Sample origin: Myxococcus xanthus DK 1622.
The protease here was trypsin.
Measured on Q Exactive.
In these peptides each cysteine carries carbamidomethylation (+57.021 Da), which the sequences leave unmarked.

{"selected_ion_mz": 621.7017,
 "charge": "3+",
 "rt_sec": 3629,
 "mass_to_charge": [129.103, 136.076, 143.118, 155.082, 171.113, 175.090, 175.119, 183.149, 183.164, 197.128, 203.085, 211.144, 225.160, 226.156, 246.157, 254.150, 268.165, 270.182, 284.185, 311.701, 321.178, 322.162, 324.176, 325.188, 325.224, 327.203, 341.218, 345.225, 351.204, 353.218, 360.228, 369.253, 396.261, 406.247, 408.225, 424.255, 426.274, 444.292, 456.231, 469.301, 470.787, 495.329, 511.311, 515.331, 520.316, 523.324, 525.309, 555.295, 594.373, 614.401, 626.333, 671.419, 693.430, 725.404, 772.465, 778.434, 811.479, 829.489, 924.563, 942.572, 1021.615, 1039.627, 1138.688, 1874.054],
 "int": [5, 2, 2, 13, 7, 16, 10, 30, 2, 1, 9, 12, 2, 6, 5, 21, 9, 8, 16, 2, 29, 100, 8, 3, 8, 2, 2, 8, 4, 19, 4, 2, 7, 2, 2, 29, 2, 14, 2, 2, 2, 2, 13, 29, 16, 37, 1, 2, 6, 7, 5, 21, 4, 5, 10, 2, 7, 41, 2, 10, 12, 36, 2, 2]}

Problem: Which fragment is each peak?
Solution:
829.489 y9
523.324 PGVVAV internal
1039.627 y11
183.149 PL-CO internal
515.331 y5
424.255 PGVVA internal
254.150 PGV internal
671.419 y7
353.218 PGVV internal
175.090 a2
520.316 y11^2
444.292 y4
511.311 y11-H2O^2
155.082 PG internal
211.144 PL internal
1021.615 y11-H2O
942.572 y10
772.465 y8
175.119 y1
203.085 b2
268.165 PLG internal
270.182 VVA internal
345.225 y3
811.479 y9-H2O
171.113 VA internal
614.401 y6
626.333 b7
725.404 b8
246.157 y2
341.218 AVVA internal
406.247 y9-H2O^2
143.118 VA-CO internal
924.563 y10-H2O
456.231 b5
327.203 GVVA internal
369.253 VVAV internal
555.295 b6
1138.688 y12
197.128 VP internal

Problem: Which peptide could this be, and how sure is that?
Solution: AMPGVVAVVPLGTGVAVVAR (prob. 0.99)

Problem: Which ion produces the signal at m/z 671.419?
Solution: The peak at m/z 671.419 is the ion y7, which here means the last 7 residues (GVAVVAR), charge 1+.

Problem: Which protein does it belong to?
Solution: Isoquinoline 1-oxidoreductase, beta subunit (iorB, Q1DBH1), residues 253 to 272.

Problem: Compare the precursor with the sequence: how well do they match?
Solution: Theory gives m/z 621.7010; the error is then +1.1 ppm.